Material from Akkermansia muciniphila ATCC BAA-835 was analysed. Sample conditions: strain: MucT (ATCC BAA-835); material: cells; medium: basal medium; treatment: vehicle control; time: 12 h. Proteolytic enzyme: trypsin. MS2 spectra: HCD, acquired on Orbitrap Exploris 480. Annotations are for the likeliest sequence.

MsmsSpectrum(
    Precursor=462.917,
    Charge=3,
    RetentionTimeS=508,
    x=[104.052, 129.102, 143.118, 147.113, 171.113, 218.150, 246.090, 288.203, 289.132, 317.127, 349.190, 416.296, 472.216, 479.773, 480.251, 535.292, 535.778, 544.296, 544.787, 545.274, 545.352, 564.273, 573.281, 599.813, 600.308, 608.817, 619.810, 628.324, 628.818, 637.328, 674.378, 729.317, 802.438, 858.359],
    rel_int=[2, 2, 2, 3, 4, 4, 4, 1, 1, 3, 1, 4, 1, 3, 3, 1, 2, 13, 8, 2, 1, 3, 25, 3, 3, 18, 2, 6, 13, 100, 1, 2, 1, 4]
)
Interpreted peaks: {"147.113": "y1 +K", "416.296": "y3 +LR", "674.378": "y5 +EE", "802.438": "y6 +Q", "479.773": "y7(2+) +R", "544.296": "y8(2+) +E", "608.817": "y9(2+) +E", "637.328": "y10(2+) +G", "171.113": "b2 +LG", "129.102": "y1-18", "535.292": "y8-18(2+)", "535.778": "y8-17(2+)", "599.813": "y9-18(2+)", "600.308": "y9-17(2+)", "628.324": "y10-18(2+)", "628.818": "y10-17(2+)", "143.118": "a2", "472.216": "internal GEER"}
Suggested sequence: LGEERQEELRK - high
Modifications: none; Monoisotopic mass: 1385.7263 Da; Intensity explained: 74%; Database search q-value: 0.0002; Protein match: Translation initiation factor IF-2 (infB, B2UQQ3); Location: 447-457; Species: Akkermansia muciniphila